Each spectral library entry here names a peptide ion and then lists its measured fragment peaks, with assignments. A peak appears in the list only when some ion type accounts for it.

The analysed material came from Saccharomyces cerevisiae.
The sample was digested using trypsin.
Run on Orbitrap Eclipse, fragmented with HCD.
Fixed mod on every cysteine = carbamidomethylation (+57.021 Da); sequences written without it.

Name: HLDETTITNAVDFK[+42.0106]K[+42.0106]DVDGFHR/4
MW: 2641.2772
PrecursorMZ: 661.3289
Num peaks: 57
158.09 9 y1-NH3
175.12 38 y1
186.09 8 internal NA
187.14 13 internal TI-CO
197.13 9 internal TI-H2O
215.14 12 internal TI
216.10 29 internal TN
223.16 17 a2
251.15 29 b2
285.16 12 internal NAV
286.14 14 internal K[+42.0106]D
287.14 27 internal TNA
289.63 8 b5-H2O(2+)
312.18 25 y2
318.18 11 internal FK[+42.0106]
340.16 16 b6-H2O(2+)
348.17 7 b3-H2O
366.18 11 b3
386.21 7 internal TNAV
396.70 9 b7-H2O(2+)
433.21 25 internal DFK[+42.0106]
447.22 26 b8-H2O(2+)
456.23 19 b8(2+)
495.22 17 b4
504.25 8 b9-H2O(2+)
516.27 62 y4
548.77 17 b10(2+)
578.26 32 b5-H2O
593.30 27 y9(2+)
596.27 23 b5
603.31 12 internal DFK[+42.0106]K[+42.0106]
631.30 51 y5
666.84 41 y10(2+)
679.30 100 b6-H2O
697.32 97 b6
715.34 9 y11-H2O(2+)
724.35 49 y11(2+)
730.36 36 y6
765.38 7 y12-NH3(2+)
773.89 36 y12(2+)
774.39 44 y12(2+) M+1
782.40 8 a7
792.39 27 b7-H2O
809.40 29 y13(2+)
810.40 45 b7
845.39 94 y7
857.92 8 y14-NH3(2+)
866.43 21 y14(2+)
893.43 23 b8-H2O
908.44 10 y15-NH3(2+)
911.45 13 b8
916.95 21 y15(2+)
1015.50 97 y8
1096.53 13 b10
1185.60 31 y9
1332.67 25 y10
1447.70 46 y11
ID confidence: 90%